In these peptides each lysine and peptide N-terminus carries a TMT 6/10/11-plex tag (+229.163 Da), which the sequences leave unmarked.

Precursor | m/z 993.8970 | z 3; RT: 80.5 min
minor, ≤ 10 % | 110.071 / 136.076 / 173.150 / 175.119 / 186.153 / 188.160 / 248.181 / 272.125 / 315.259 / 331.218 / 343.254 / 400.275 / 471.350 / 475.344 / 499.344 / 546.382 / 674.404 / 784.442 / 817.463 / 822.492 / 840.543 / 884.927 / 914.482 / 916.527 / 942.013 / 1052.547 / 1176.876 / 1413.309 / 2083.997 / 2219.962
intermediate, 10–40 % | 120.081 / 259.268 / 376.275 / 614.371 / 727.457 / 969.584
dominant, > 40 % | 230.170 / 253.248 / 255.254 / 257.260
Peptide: LGVDIIEAGFPAASKDDFEAVK - 99%
Formula: C128[13C]12H222N27[15N]3O40 | Calculated monoisotopic mass: 2978.6573 Da | Share of listed intensity explained: 42% | Bond coverage: 14 of 21 | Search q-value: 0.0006 | Protein: 2-isopropylmalate synthase (KIW84_066511, A0A9D5ABN5) | Residues: 112-133 | Taxon: Pisum sativum | Neutral mass: 2978.669 Da | Residues whose order the peaks leave open: A8-G9, F10-A12, A13-K15, F18-E19
What each peak is:
376.28,y1 +K
475.34,y2 +V
546.38,y3 +A
822.49,y5 +FE
1052.55,y7 +DD
784.44,y10^2 +ASK
942.01,y13^2 +FPA
343.25,b1 +L
400.28,b2 +G
499.34,b3 +V
614.37,b4 +D
727.46,b5 +I
840.54,b6 +I
969.58,b7 +E
315.26,a1
471.35,a3
272.13,internal-GVD
120.08,imm F
230.17,intact tag

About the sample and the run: Organism of origin: Lathyrus oleraceus subsp. oleraceus. Protein cleavage by trypsin. Run on Q Exactive.